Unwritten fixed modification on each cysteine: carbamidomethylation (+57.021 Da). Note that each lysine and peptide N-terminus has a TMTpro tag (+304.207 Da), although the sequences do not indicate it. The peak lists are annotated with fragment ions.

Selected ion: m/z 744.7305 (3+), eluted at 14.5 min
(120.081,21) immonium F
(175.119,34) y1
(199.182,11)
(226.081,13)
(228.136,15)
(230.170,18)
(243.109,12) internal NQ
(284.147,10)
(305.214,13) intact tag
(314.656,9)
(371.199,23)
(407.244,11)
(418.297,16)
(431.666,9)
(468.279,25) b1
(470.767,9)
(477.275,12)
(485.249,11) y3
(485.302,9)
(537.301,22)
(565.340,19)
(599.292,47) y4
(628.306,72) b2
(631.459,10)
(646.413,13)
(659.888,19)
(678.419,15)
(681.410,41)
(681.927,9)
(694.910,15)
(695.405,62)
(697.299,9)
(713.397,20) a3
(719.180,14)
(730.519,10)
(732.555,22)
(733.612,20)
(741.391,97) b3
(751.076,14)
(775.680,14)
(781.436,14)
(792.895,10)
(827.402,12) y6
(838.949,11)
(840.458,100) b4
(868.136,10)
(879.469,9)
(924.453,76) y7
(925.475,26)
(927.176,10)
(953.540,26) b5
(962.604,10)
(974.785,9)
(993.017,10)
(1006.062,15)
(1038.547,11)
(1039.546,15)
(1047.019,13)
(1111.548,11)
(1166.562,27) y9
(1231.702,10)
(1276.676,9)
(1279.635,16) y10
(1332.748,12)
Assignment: YCLVILNQPLDNYFR (confidence 99%)
Chemical formula: C97[13C]7H159N23[15N]2O27S; Theoretical neutral mass: 2231.1734 Da; Source protein: Thiamine pyrophosphokinase 1 (TPK1, Q9H3S4); Species: Homo sapiens

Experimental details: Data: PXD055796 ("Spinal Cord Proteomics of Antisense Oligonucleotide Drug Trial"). Taxon: Homo sapiens. Peptides were generated by digestion with trypsin. Fragmentation by HCD; spectra measured on Orbitrap Astral.